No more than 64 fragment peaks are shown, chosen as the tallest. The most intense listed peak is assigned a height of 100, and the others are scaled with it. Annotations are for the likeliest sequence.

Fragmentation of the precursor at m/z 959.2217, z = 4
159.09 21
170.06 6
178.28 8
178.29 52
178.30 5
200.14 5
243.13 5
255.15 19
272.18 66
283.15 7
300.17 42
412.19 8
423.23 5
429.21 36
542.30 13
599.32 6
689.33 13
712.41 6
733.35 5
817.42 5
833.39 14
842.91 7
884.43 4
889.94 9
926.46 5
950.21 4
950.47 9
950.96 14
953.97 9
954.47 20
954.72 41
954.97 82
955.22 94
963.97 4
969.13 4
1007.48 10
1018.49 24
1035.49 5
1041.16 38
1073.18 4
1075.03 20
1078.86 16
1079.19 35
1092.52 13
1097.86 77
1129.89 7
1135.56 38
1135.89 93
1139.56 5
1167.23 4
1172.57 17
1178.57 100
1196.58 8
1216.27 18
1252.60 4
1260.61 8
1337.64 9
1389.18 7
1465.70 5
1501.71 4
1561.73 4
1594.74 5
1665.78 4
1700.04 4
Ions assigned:
| m/z | ion |
|---|---|
| 159.09 | Imm-W |
| 243.13 | internal LE |
| 272.18 | a2+ |
| 300.17 | b2+ |
| 423.23 | y3+ |
| 429.21 | b3+ |
| 542.30 | b4+ |
| 599.32 | b5+ |
| 689.33 | y5+ |
| 712.41 | b6+ |
| 733.35 | y11++ |
| 817.42 | y6+ |
| 833.39 | y13++ |
| 842.91 | b14++ |
| 889.94 | y14++ |
| 953.97 | y15++ |
| 954.47 | prec-H2O++++ |
| 954.72 | prec-NH3++++ |
| 954.97 | b16-H2O++ |
| 963.97 | b16++ |
| 969.13 | y23+++ |
| 1007.48 | y24+++ |
| 1018.49 | y16++ |
| 1041.16 | y25+++ |
| 1075.03 | y17++ |
| 1078.86 | y26+++ |
| 1079.19 | y26+++ 13C |
| 1097.86 | y27+++ |
| 1135.56 | y28+++ |
| 1135.89 | y28+++ 13C |
| 1178.57 | y29+++ |
| 1216.27 | y30+++ |
| 1337.64 | y10+ |
| 1465.70 | y11+ |
| 1501.71 | y24-H2O++ |
| 1594.74 | y12+ |
| 1665.78 | y13+ |
ID: WLELGLTDEEKQNQLEQLAEQYDELKHEFEK as its M+1 isotope, leaning, 70%; else WLELGLTDEEKQN[+0.9840]QLEQLAEQYDELKHEFEK, doubtful, 10%; else WLELGLTDEEKQNQ[+0.9840]LEQLAEQYDELKHEFEK, doubtful, 5%; else another sequence or form, doubtful, 15%
Protein's organism: Escherichia coli

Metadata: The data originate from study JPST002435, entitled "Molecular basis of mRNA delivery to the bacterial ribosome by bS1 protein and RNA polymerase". The sample was prepared from Escherichia coli. The digestion used trypsin. Setup: Orbitrap Fusion Lumos, HCD.